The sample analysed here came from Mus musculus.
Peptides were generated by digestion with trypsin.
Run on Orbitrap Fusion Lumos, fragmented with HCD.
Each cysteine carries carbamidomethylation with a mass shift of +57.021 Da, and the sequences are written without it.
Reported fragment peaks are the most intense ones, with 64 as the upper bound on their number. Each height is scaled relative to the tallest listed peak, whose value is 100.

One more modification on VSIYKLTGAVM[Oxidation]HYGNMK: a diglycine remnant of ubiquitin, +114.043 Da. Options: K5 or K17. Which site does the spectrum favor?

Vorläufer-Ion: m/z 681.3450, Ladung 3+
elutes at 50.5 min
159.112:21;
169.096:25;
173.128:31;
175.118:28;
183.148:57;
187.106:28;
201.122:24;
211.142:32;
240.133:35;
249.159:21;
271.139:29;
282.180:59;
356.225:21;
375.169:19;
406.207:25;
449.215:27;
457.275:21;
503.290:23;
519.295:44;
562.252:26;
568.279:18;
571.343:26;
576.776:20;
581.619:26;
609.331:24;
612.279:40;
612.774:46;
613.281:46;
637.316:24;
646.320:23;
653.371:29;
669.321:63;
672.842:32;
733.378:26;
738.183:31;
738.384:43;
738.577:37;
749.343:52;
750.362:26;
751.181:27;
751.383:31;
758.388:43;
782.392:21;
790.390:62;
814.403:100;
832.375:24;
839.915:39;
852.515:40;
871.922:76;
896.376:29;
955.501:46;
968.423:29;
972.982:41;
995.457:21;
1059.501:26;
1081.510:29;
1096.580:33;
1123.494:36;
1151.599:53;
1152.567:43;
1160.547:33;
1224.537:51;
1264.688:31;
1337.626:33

The site turns out to be K5: VSIYK[GG]LTGAVM[Oxidation]HYGNMK. y(12)^2 at 669.321, y(6) at 749.343 and y(11) at 1224.537 can be explained by K5 but not by K17.

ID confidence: confident
Identified fragments:
449.215	y(4)
612.279	y(5) +Y
749.343	y(6) +H
375.169	y(6)^2
896.376	y(7) +M[Oxidation]
995.457	y(8) +V
1123.494	y(10) +GA
562.252	y(10)^2
1224.537	y(11) +T
612.774	y(11)^2
1337.626	y(12) +L
669.321	y(12)^2
790.390	y(13)^2 +K[GG]
871.922	y(14)^2 +Y
187.106	b(2) +VS
832.375	y(7)-CH4SO
1059.501	y(10)-CH4SO
1160.547	y(11)-CH4SO
637.316	y(12)-CH4SO^2
758.388	y(13)-CH4SO^2
839.915	y(14)-CH4SO^2
169.096	b(2)-H2O
282.180	b(3)-H2O
159.112	a(2)
457.275	internal K[GG]LT
613.281	y(11)^2 isotope